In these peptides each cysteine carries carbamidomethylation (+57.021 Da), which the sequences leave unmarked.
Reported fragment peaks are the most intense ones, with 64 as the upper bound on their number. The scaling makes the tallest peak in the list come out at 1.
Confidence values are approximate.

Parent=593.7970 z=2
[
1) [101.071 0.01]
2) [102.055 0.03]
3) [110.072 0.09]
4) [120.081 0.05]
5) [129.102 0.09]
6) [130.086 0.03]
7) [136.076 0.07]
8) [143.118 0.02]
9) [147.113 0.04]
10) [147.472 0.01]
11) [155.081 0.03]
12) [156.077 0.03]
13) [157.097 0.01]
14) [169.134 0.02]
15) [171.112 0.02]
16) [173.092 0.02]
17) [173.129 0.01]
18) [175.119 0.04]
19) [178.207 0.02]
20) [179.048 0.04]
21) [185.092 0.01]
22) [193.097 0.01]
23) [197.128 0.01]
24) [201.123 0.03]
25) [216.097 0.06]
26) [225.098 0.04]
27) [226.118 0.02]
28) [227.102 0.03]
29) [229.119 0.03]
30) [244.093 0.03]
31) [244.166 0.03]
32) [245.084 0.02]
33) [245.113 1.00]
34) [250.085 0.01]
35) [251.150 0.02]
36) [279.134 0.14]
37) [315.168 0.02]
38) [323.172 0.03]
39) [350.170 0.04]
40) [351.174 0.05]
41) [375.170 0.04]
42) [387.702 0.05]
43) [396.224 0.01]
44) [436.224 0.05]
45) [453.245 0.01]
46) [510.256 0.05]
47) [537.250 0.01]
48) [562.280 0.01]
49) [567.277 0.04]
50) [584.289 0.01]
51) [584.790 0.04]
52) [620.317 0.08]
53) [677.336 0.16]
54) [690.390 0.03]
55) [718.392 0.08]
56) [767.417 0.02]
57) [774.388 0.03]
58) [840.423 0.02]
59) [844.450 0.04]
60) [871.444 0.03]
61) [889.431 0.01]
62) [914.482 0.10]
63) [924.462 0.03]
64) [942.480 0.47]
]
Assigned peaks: y_2 at 245.113 | y_5 at 510.256 | y_6 at 567.277 | b_2 at 225.098 | b_6 at 620.317 | b_7 at 677.336 | b_8 at 774.388 | b_8^2 at 387.702 | b_9 at 871.444 | b_9^2 at 436.224 | b_10 at 942.480 | y_2-H2O at 227.102 | b_10-H2O at 924.462 | a_10 at 914.482 | precursor-H2O^2 at 584.790 | internal GL-CO at 143.118 | internal GP at 155.081 | internal GL at 171.112 | internal PQ at 226.118 | internal GPPA at 323.172 | internal PQGL at 396.224 | internal PQGLG at 453.245 | imm Q at 101.071 | imm E at 102.055 | imm H at 110.072
Call: SHPQGLGPPAPE
ID confidence: 0.99
Mods: none; Elemental formula: C52H79N15O17; Matched intensity: 66%; Bonds covered: 6 of 11; Observed mass: 1185.579 Da

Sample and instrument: The sample: run type: standard; material: synthetic tryptic peptide pool. Instrument: Orbitrap Fusion ETD; fragmentation: HCD. These are synthetic peptides, not a digest.